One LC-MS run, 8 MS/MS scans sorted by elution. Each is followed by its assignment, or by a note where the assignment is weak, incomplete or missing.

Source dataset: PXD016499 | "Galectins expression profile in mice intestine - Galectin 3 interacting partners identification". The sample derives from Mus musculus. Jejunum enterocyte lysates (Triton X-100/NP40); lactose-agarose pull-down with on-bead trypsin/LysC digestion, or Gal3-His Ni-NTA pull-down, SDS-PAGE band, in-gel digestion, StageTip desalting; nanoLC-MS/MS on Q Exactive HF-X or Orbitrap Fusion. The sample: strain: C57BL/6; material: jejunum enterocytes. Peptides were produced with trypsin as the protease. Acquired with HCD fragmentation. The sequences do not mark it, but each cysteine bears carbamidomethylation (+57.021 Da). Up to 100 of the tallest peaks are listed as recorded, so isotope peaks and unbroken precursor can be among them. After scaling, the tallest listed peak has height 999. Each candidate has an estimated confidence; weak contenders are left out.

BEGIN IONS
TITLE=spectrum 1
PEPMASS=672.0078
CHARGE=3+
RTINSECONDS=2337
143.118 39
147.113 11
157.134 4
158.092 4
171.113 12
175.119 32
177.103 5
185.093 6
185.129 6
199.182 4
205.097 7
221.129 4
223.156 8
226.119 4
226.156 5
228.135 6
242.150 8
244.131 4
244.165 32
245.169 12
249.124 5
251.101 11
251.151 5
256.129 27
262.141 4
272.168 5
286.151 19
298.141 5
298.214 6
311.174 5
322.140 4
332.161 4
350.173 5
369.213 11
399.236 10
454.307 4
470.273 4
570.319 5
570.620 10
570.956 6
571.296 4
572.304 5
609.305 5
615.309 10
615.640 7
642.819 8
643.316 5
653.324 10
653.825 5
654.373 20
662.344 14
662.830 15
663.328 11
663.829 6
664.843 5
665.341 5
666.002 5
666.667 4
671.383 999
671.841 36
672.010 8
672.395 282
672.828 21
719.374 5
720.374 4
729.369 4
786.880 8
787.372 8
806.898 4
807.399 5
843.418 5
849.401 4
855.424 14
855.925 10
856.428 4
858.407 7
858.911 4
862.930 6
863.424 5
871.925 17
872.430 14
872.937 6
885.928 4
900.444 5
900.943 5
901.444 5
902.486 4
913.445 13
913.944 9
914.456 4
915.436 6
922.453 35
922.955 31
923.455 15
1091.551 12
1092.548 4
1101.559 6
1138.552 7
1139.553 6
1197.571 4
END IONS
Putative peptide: GITGIEDKEAWHGKPLPK + a calcium ion in place of two protons (+37.947 Da) (site open), 0.90
Fragment annotation:
  143.118 a2
  147.113 y1
  171.113 b2
  226.156 y2-H2O
  244.165 y2
  245.169 y2 isotope
  311.174 b4-H2O
  615.309 y16^3+
  615.640 y16^3+ isotope
  664.843 y11^2+
  665.341 y11^2+ isotope
  666.002 precursor-H2O^3+
  672.010 precursor^3+
  786.880 y13^2+
  843.418 y14^2+
  862.930 y15-H2O^2+
  871.925 y15^2+
  872.430 y15^2+ isotope
  872.937 y15^2+ 2nd isotope
  885.928 b16^2+
  913.445 y16-H2O^2+
  913.944 y16-H2O^2+ isotope
  922.453 y16^2+
  922.955 y16^2+ isotope
  923.455 y16^2+ 2nd isotope

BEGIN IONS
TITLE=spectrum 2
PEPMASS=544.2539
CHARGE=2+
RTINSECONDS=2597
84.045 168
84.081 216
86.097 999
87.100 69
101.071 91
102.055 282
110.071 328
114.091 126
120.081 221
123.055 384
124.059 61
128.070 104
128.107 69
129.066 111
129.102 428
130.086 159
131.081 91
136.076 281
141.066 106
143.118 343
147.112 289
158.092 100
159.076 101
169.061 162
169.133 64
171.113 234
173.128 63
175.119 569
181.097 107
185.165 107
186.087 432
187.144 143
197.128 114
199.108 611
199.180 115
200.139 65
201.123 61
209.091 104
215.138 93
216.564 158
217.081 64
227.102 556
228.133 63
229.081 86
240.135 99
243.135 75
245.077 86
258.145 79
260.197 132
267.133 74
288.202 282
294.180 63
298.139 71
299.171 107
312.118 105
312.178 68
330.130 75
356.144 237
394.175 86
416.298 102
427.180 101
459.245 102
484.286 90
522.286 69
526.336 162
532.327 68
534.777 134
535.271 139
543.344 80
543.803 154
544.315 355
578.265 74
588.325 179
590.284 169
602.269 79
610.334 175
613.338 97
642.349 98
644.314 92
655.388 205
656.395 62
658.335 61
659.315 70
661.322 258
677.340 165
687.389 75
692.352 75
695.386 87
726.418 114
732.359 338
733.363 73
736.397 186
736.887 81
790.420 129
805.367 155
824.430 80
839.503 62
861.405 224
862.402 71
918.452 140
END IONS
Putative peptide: (+26.02)-EAEAAMFHR, 0.75
Fragment annotation:
  84.045 E-H2O immonium
  102.055 E immonium
  110.071 H immonium
  120.081 F immonium
  128.070 a1
  158.092 y1-NH3
  175.119 y1
  199.108 a2
  209.091 b2-H2O
  227.102 b2
  312.178 y2
  356.144 b3
  427.180 b4
  459.245 y3
  590.284 y4
  661.322 y5
  732.359 y6
  733.363 y6 isotope
  861.405 y7
  862.402 y7 isotope

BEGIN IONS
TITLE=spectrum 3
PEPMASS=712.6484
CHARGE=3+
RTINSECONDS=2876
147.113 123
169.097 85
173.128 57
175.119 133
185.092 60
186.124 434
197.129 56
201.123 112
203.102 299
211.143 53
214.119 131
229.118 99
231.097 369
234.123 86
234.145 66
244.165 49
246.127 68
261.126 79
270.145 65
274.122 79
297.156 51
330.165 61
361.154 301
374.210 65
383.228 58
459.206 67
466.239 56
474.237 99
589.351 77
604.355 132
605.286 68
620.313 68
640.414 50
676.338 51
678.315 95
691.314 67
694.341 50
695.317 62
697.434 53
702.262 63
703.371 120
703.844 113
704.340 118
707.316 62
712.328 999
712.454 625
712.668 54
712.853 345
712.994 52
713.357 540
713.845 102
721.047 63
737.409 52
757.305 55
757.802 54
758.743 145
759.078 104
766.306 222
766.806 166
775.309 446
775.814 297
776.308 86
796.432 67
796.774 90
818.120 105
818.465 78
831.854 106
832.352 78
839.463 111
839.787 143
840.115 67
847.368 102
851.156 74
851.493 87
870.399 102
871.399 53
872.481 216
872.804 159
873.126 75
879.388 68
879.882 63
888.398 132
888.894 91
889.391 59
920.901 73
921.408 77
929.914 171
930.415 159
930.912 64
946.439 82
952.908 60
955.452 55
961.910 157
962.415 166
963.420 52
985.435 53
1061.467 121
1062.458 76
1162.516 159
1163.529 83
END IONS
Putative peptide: NVM(+15.99)LLPVGSADDGAHSQNEK and a calcium ion in place of two protons (+37.947 Da), position not fixed by the fragments, 0.40
Fragment annotation:
  147.113 y1
  186.124 a2
  214.119 b2
  297.156 b3-CH4SO
  361.154 b3
  374.210 int M(+15.99)LL
  474.237 b4
  605.286 y5
  691.314 precursor-CH4SO^3+
  766.306 y15-H2O^2+
  766.806 y15-H2O^2+ isotope
  775.309 y15^2+
  775.814 y15^2+ isotope
  831.854 y16^2+
  832.352 y16^2+ isotope
  870.399 y8
  871.399 y8 isotope
  879.388 y17-H2O^2+
  888.398 y17^2+
  888.894 y17^2+ isotope
  889.391 y17^2+ 2nd isotope
  929.914 y18-CH4SO^2+
  930.415 y18-CH4SO^2+ isotope
  930.912 y18-CH4SO^2+ 2nd isotope
  952.908 y18-H2O^2+
  961.910 y18^2+
  962.415 y18^2+ isotope

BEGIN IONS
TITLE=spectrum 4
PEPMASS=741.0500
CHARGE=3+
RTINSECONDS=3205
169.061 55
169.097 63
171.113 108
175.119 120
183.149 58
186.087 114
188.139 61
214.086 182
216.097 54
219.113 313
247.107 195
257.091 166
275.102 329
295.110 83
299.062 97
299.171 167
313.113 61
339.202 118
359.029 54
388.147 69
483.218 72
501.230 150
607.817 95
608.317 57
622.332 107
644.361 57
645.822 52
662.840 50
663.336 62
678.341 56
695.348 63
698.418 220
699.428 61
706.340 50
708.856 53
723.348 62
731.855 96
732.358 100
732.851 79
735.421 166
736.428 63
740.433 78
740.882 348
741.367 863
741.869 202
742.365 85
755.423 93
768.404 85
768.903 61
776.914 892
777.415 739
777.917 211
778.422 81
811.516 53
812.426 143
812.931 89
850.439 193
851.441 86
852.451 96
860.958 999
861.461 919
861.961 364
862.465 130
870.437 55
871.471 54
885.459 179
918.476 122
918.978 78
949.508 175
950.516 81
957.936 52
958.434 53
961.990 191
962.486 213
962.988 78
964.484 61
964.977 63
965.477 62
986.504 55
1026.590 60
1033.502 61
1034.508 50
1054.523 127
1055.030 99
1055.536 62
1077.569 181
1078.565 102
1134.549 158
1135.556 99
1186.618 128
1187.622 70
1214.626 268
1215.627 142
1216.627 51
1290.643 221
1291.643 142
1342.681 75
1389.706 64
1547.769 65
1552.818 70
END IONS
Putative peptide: LGQSDPAPLQHQVDIYQK(+27.99)R, 0.80
Fragment annotation:
  169.097 int PA
  171.113 b2
  175.119 y1
  186.087 int GQ
  216.097 int QS
  299.171 b3
  339.202 int PLQ
  388.147 int GQSD
  483.218 b5-H2O
  501.230 b5
  607.817 y9^2+
  608.317 y9^2+ isotope
  622.332 y4
  662.840 y10-H2O^2+
  663.336 y10-NH3^2+
  735.421 y5
  736.428 y5 isotope
  768.404 y12-NH3^2+
  768.903 y12-NH3^2+ isotope
  776.914 y12^2+
  777.415 y12^2+ isotope
  777.917 y12^2+ 2nd isotope
  778.422 y12^2+ 3rd isotope
  812.426 y13^2+
  812.931 y13^2+ isotope
  850.439 y6
  851.441 y6 isotope
  852.451 y14-NH3^2+
  860.958 y14^2+
  861.461 y14^2+ isotope
  861.961 y14^2+ 2nd isotope
  862.465 y14^2+ 3rd isotope
  918.476 y15^2+
  918.978 y15^2+ isotope
  949.508 y7
  950.516 y7 isotope
  961.990 y16^2+
  962.486 y16^2+ isotope
  962.988 y16^2+ 2nd isotope
  1054.523 y18^2+
  1055.030 y18^2+ isotope
  1055.536 y18^2+ 2nd isotope
  1077.569 y8
  1078.565 y8 isotope
  1214.626 y9
  1215.627 y9 isotope
  1216.627 y9 2nd isotope
  1342.681 y10
  1552.818 y12

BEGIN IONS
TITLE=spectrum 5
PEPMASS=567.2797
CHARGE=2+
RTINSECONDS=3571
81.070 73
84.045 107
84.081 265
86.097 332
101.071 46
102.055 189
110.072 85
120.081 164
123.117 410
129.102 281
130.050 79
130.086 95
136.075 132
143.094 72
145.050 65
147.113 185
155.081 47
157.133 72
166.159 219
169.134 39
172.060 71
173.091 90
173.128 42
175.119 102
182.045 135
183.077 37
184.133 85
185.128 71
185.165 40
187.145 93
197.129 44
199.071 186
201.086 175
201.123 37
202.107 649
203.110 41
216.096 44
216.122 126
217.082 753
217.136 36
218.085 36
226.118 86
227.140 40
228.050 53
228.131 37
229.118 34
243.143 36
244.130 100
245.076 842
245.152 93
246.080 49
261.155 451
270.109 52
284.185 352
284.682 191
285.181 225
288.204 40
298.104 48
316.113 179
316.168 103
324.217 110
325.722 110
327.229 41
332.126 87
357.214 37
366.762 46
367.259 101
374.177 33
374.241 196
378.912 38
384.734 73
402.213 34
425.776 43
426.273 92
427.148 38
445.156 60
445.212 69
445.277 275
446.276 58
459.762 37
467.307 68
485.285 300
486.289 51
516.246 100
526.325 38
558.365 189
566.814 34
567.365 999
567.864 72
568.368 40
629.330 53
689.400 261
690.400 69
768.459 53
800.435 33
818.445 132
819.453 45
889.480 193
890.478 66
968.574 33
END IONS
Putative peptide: N(+0.98)EAEMLAINK, 0.98
Order not fixed by the main ion series: N1-E2
Fragment annotation:
  84.045 E-H2O immonium
  84.081 K-NH3 immonium
  86.097 L/I immonium
  102.055 E immonium
  129.102 y1-H2O
  130.086 y1-NH3
  147.113 y1
  217.082 a2
  218.085 a2 isotope
  228.050 b2-NH3
  243.143 y2-H2O
  244.130 y2-NH3
  245.076 b2
  246.080 b2 isotope
  261.155 y2
  298.104 b3-H2O
  316.113 b3
  316.168 int MLA
  332.126 int AEM
  357.214 y3-NH3
  374.177 int EML
  374.241 y3
  427.148 b4-H2O
  445.156 b4
  445.212 int AEML
  445.277 y4
  446.276 y4 isotope
  558.365 y5
  689.400 y6
  690.400 y6 isotope
  800.435 y7-H2O
  818.445 y7
  819.453 y7 isotope
  889.480 y8
  890.478 y8 isotope

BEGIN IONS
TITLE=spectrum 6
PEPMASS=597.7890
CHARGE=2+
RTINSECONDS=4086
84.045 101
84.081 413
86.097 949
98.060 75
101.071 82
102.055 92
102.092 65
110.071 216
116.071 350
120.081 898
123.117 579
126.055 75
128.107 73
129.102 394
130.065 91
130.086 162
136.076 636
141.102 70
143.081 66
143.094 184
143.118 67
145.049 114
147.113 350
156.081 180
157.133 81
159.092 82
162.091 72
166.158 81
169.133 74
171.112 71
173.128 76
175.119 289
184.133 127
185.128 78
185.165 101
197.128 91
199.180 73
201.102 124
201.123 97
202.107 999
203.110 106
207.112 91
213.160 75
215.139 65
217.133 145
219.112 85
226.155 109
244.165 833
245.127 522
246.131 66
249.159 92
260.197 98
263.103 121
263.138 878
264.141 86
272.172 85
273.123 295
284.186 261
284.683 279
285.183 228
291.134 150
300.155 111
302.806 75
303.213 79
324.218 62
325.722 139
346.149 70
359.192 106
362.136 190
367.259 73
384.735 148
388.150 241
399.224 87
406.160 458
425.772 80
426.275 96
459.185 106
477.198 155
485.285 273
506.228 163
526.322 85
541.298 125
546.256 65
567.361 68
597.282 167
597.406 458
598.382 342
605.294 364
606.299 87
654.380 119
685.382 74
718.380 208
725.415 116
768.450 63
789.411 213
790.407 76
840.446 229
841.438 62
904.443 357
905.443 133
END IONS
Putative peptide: (+42.01)-TFDAIVM(+15.99)DPK, 0.80
Fragment annotation:
  84.081 K-NH3 immonium
  86.097 L/I immonium
  116.071 a1
  120.081 F immonium
  129.102 y1-H2O
  130.086 y1-NH3
  147.113 y1
  226.155 y2-H2O
  244.165 y2
  263.138 a2
  264.141 a2 isotope
  273.123 b2-H2O
  291.134 b2
  300.155 int DAI
  359.192 y3
  362.136 int VM(+15.99)D
  388.150 b3-H2O
  399.224 int DAIV
  406.160 b3
  459.185 b4-H2O
  477.198 b4
  506.228 y4
  541.298 y5-CH4SO
  605.294 y5
  606.299 y5 isotope
  654.380 y6-CH4SO
  718.380 y6
  725.415 y7-CH4SO
  789.411 y7
  790.407 y7 isotope
  840.446 y8-CH4SO
  904.443 y8
  905.443 y8 isotope

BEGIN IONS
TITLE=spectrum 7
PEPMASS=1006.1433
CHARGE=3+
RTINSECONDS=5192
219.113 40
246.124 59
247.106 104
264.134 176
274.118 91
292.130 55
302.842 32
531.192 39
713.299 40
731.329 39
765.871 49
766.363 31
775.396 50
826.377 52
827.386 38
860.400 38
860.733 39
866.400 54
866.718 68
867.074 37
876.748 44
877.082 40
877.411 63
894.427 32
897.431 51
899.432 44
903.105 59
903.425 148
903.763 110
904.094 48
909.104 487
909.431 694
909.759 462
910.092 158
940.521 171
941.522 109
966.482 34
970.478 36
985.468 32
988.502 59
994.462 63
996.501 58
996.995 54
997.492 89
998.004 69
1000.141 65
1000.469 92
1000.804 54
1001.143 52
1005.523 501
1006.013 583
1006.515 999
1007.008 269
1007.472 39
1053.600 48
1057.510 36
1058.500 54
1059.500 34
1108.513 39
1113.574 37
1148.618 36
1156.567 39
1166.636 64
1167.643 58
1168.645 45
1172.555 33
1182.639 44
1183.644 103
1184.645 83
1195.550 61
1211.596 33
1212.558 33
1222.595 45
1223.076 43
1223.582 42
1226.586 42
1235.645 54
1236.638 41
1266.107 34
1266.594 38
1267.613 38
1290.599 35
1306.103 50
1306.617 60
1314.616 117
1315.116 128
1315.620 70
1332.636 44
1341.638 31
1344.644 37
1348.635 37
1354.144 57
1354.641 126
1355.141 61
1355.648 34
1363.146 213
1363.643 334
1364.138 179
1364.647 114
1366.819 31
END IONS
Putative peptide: no reliable match

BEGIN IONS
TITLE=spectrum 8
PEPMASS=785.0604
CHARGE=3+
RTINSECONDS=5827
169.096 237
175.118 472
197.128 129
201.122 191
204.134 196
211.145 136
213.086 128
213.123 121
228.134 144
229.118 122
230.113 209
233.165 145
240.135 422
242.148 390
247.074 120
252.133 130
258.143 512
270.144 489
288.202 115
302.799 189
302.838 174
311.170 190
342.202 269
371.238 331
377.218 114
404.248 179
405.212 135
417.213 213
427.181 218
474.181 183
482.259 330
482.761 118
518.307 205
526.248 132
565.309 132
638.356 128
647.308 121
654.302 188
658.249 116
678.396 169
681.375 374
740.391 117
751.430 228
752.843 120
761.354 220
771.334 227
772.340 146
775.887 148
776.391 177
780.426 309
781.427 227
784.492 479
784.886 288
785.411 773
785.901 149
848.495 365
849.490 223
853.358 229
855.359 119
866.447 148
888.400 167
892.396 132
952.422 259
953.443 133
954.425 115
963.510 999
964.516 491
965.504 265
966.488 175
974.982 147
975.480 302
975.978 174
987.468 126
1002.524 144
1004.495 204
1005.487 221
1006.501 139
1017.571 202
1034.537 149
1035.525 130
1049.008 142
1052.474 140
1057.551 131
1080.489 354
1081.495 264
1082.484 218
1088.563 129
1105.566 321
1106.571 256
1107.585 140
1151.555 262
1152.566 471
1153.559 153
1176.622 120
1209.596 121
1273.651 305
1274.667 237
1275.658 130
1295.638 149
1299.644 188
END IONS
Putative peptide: SGLFPDDVVQPAAAPDLSFSLGK, carrying a sodium ion in place of a proton (+21.982 Da) at an undetermined site, 0.90
Fragment annotation:
  204.134 y2
  240.135 b3-H2O
  258.143 b3
  311.170 y6-NH3^2+
  377.218 a4
  404.248 y4
  405.212 b4
  482.259 y9^2+
  482.761 y9^2+ isotope
  638.356 y6
  751.430 y7
  853.358 b8
  866.447 y8
  952.422 b9
  963.510 y9
  964.516 y9 isotope
  974.982 y19^2+
  975.480 y19^2+ isotope
  975.978 y19^2+ 2nd isotope
  1034.537 y10
  1080.489 b10
  1081.495 b10 isotope
  1088.563 y11-NH3
  1105.566 y11
  1106.571 y11 isotope
  1176.622 y12
  1273.651 y13